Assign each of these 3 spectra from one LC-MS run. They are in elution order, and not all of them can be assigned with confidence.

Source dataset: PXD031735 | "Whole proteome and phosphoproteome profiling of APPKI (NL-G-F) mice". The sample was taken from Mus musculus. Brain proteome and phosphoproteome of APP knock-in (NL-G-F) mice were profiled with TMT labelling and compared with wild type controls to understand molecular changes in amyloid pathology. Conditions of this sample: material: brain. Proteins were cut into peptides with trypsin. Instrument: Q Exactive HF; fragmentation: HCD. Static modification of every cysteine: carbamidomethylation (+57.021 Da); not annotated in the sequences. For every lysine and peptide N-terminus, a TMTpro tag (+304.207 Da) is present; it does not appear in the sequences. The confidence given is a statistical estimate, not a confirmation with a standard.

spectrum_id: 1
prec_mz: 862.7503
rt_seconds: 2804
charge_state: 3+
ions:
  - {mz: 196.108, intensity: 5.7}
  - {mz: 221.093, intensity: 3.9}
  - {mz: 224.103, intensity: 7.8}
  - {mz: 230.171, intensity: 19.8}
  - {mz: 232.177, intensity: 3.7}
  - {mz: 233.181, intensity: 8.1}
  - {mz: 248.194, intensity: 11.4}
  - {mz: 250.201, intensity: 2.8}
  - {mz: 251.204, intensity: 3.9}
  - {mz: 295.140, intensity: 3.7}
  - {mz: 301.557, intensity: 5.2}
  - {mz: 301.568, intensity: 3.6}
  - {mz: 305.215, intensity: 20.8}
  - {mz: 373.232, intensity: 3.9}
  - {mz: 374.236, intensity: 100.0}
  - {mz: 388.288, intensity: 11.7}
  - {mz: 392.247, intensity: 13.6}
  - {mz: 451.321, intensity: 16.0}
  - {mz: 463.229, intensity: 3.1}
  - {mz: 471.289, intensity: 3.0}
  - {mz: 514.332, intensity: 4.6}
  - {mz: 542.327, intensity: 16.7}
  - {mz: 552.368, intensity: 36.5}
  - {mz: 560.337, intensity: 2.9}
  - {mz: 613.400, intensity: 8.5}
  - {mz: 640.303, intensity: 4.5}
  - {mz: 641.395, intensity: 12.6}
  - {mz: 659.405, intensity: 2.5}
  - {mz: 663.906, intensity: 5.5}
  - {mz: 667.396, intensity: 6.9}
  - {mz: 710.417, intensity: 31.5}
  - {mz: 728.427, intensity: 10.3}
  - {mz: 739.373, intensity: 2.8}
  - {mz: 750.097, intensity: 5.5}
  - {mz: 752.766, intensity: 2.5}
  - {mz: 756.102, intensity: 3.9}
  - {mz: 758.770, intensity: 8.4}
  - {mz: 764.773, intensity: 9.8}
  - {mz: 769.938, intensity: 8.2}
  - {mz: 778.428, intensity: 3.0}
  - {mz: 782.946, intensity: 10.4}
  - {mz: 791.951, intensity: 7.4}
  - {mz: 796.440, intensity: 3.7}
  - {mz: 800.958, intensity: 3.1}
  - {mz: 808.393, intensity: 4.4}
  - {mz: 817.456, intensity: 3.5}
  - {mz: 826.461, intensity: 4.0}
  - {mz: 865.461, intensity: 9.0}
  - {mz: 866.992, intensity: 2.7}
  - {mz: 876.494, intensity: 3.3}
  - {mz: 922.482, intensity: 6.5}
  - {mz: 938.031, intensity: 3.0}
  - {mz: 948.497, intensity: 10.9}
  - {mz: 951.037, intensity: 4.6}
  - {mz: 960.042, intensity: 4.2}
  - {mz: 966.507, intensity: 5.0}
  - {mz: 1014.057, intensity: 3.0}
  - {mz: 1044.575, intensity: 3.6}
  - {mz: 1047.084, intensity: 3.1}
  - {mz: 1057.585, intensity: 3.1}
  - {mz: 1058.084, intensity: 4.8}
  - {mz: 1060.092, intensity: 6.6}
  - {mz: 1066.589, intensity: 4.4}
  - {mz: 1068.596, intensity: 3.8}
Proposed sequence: S(ph)PAVS(ph)PSKTS(ph)EDTK
Assignment confidence: 0.75
Not ruled out: S(ph)PAVSPS(ph)KTS(ph)EDTK - 0.10; S(ph)PAVS(ph)PSKT(ph)SEDTK - 0.05
The doubt is over which residue is modified.
Identified fragments, taking the likeliest candidate: 552.37 is y2 | 305.22 is cleaved tag | 542.33 is b3-H3PO4 | 451.32 is y1 | 641.40 is b4-H3PO4 | 865.46 is y5-H3PO4 | 791.95 is y9-H3PO4++ | 667.40 is y3 | 966.51 is y6-H3PO4 | 640.30 is b3 | 808.39 is b5-H3PO4 | 796.44 is y4 | 778.43 is y4-H2O | 471.29 is b2-H3PO4 | 739.37 is b4

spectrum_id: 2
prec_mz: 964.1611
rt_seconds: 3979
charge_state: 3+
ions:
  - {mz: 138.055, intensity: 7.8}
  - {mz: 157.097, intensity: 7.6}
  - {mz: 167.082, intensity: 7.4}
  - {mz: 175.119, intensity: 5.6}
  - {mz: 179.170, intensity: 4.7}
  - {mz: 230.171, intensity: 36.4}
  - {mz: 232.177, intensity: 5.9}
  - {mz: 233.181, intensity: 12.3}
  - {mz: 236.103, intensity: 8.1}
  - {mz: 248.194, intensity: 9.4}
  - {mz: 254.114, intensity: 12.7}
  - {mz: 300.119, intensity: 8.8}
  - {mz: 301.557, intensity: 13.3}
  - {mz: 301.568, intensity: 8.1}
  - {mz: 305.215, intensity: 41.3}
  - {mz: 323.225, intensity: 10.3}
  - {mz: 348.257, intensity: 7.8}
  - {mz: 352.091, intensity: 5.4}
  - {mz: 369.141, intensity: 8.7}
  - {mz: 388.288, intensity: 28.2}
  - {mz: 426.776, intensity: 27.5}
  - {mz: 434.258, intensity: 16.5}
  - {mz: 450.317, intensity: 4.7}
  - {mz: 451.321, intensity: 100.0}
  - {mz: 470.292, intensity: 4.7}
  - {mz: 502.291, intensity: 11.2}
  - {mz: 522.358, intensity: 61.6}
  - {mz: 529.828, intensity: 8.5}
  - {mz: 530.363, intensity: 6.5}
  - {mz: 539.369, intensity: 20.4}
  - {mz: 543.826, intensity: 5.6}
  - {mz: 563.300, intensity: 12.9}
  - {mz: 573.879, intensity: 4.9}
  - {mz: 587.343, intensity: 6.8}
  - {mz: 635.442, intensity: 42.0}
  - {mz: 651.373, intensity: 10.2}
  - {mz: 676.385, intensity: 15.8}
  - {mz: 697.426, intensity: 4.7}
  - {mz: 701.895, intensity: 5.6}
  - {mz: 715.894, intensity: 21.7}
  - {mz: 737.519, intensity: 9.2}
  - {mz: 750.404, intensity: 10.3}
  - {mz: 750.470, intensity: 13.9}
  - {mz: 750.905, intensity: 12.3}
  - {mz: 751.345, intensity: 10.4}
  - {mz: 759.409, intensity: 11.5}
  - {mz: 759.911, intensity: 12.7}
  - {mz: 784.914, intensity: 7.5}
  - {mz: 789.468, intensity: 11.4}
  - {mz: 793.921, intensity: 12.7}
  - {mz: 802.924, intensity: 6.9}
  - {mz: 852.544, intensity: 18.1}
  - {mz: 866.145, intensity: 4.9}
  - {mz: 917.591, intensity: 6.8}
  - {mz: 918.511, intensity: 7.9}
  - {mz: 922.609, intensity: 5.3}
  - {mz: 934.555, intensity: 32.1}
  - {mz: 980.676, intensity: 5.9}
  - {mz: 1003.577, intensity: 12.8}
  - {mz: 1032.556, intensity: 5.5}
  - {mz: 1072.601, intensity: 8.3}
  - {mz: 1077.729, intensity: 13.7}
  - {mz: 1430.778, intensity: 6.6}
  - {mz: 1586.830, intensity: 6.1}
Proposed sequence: KDSFSQESSPSS(ph)PSDLAK picked at isotope +1
Assignment confidence: 0.85
Not ruled out: KDSFSQESS(ph)PSSPSDLAK picked at isotope +1 - 0.05
The doubt is over which residue is modified.
Backbone bonds with an ion: 14 of 17
Identified fragments, taking the likeliest candidate: 451.32 is y1 | 522.36 is y2 | 635.44 is y3 | 305.22 is cleaved tag | 934.56 is y6 | 426.78 is b2++ | 715.89 is b7++ | 852.54 is b2 | 750.47 is y4 | 1003.58 is y7-H3PO4 | 793.92 is b9-H2O++ | 759.91 is b8++ iso1 | 750.91 is b8-H2O++ iso1 | 759.41 is b8++ | 502.29 is y7-H3PO4++ | 750.40 is b8-H2O++ | 651.37 is b6++ | 737.52 is b1 | 300.12 is internal-PSD | 802.92 is b9++ | 587.34 is b5++ | 1430.78 is b7 | 1586.83 is b9-H2O | 543.83 is b4++ | 352.09 is internal-PSS(ph) | 470.29 is b3++

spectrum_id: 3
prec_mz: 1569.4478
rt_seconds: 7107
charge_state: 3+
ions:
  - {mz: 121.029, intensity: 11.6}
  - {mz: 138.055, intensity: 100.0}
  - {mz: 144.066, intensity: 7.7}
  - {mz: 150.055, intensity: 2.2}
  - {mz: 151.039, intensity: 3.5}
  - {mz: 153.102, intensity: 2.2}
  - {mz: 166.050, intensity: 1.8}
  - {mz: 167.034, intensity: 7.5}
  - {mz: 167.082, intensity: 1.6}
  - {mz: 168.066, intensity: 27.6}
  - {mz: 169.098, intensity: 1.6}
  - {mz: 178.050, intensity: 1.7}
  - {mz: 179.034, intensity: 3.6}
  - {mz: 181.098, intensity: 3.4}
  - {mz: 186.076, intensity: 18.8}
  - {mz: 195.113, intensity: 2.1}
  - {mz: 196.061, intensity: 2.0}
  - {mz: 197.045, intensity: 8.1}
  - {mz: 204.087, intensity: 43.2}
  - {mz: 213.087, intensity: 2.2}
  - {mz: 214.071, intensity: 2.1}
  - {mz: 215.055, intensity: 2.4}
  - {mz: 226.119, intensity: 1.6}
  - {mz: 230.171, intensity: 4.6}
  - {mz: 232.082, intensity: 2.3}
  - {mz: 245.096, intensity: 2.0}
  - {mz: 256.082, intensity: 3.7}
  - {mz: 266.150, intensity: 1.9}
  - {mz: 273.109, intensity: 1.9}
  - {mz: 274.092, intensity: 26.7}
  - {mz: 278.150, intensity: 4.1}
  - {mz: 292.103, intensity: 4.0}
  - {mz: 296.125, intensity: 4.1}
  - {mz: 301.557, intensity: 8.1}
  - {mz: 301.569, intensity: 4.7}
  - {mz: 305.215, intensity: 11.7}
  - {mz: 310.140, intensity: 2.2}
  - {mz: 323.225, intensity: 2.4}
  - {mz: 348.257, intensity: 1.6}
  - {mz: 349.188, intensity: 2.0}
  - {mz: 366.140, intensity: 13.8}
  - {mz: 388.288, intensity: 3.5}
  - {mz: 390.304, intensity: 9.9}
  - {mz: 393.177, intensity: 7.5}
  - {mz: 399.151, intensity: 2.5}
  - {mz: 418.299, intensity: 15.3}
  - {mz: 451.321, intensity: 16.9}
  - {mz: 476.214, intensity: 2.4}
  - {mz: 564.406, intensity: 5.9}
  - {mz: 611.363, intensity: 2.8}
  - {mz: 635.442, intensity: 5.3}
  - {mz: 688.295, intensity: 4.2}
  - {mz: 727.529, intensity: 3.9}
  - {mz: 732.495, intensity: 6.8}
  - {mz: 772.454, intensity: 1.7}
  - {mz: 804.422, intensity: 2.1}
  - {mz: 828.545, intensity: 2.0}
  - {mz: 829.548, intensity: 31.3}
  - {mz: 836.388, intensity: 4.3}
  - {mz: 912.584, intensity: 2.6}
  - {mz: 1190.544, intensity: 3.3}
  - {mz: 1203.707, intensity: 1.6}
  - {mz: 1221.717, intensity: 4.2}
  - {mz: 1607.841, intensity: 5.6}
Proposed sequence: IPQEPRPSPEGDPS(ph)PPPPPTPM(ox)SALVPDTPPDT(ph)PPALK picked at isotope +2
Assignment confidence: 0.35
Not ruled out: IPQEPRPSPEGDPSPPPPPTPM(ox)SALVPDT(ph)PPDT(ph)PPALK picked at isotope +2 - 0.30; IPQEPRPSPEGDPSPPPPPT(ph)PM(ox)SALVPDTPPDT(ph)PPALK picked at isotope +2 - 0.20; IPQEPRPSPEGDPSPPPPPTPM(ox)S(ph)ALVPDTPPDT(ph)PPALK picked at isotope +2 - 0.05
The doubt is over which residue is modified.
Identified fragments, taking the likeliest candidate: 829.55 is y5 | 451.32 is y1 | 418.30 is b1 | 305.22 is cleaved tag | 390.30 is a1 | 732.50 is y4 | 564.41 is y2 | 1607.84 is b12 | 635.44 is y3 | 1221.72 is y9-H3PO4 | 611.36 is y9-H3PO4++ | 912.58 is y6-H3PO4 | 399.15 is internal-PEGD | 310.14 is internal-PPD | 804.42 is b12++ | 266.15 is internal-PPA | 772.45 is b4